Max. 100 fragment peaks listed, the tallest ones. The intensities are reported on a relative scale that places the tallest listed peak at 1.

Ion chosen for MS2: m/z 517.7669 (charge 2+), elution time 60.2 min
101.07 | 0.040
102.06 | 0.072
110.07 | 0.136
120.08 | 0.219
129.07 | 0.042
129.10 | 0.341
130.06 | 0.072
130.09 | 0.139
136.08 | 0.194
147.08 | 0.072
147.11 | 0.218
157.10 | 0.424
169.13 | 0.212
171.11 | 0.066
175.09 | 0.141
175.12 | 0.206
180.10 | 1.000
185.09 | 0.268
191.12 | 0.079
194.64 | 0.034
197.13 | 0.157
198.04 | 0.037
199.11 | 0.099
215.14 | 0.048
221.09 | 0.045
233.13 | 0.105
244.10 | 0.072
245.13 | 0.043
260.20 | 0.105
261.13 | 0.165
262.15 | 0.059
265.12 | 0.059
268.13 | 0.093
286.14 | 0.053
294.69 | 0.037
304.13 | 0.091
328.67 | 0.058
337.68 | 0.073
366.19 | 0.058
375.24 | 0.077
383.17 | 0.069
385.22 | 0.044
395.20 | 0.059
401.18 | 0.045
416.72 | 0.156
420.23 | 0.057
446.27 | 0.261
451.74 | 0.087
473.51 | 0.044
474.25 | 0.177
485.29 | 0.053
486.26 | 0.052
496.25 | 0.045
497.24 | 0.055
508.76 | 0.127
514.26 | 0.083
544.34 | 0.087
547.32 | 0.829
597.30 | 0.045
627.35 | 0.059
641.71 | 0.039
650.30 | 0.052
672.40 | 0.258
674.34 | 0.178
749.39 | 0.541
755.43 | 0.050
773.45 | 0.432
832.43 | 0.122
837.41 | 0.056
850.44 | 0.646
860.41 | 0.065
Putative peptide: SPTW[Oxidation]TALSR, very likely
Mods: oxidation on W4; Monoisotopic mass: 1033.5193 Da; Mass error: -0.0 ppm; Intensity explained: 43%; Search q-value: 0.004; From protein: Sodium/potassium-transporting ATPase subunit alpha-2 (Atp1a2, Q6PIE5); Location: 413-421; Taxon: Mus musculus; Order taken from the database: none
Fragment matches: 157.10 (a2), 171.11 (PT-CO internal), 175.12 (y1), 185.09 (b2), 199.11 (PT internal), 245.13 (y2-NH3), 262.15 (y2), 268.13 (b3-H2O), 286.14 (b3), 304.13 (TW[Oxidation] internal), 366.19 (y6-H2O 2+), 375.24 (y3), 416.72 (y7-H2O 2+), 446.27 (y4), 474.25 (y8 2+), 508.76 (parent-H2O 2+), 547.32 (y5), 749.39 (y6), 832.43 (y7-H2O), 850.44 (y7), 860.41 (b8)

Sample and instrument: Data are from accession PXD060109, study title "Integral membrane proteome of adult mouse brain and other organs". Species of origin: Mus musculus. Enzyme used for proteolysis: trypsin.